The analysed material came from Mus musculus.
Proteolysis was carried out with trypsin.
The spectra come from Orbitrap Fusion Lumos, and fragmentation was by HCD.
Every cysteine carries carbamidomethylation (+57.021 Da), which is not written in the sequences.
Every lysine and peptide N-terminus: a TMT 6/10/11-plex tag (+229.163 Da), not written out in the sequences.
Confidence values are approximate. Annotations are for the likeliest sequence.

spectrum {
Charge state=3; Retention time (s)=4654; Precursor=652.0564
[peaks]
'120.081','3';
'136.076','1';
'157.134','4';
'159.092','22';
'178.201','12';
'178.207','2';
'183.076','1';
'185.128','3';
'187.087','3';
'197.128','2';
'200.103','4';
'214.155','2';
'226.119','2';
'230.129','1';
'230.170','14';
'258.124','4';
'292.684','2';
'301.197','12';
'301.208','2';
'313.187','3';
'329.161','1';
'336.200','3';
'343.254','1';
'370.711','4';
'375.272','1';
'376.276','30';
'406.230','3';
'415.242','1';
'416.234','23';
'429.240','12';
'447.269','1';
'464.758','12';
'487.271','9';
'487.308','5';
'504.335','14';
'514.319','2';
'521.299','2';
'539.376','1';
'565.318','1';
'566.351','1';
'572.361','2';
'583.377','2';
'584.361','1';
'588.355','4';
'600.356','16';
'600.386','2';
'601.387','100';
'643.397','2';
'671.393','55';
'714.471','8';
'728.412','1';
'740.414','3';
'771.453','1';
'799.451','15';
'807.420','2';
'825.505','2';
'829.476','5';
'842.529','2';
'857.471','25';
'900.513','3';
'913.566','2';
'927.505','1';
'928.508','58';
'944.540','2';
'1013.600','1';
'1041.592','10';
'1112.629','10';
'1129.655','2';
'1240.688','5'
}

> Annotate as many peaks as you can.
int(AI-CO) 157.134 | Imm-W 159.092 | int(AI) 185.128 | int(AQ) 200.103 | int(PQ) 226.119 | int(AW-CO) 230.129 | whole tag 230.170 | int(AW) 258.124 | y3-NH3++ 292.684 | y3++ 301.197 | b1 301.208 | int(LAQ) 313.187 | int(AWA) 329.161 | y1 376.276 | b2 416.234 | b3 487.271 | y2-NH3 487.308 | y2 504.335 | a4 572.361 | y3-H2O 583.377 | y3-NH3 584.361 | b4 600.356 | y3 601.387 | a5 643.397 | b5 671.393 | y4 714.471 | y5-NH3 825.505 | a6 829.476 | y5 842.529 | b6 857.471 | a7 900.513 | y6 913.566 | b7 928.508 | a8 1013.600 | b8 1041.592 | b9 1112.629 | b10 1240.688

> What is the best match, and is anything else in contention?
* AN[+0.9840]AIAWALAQIPQK (confidence 99%)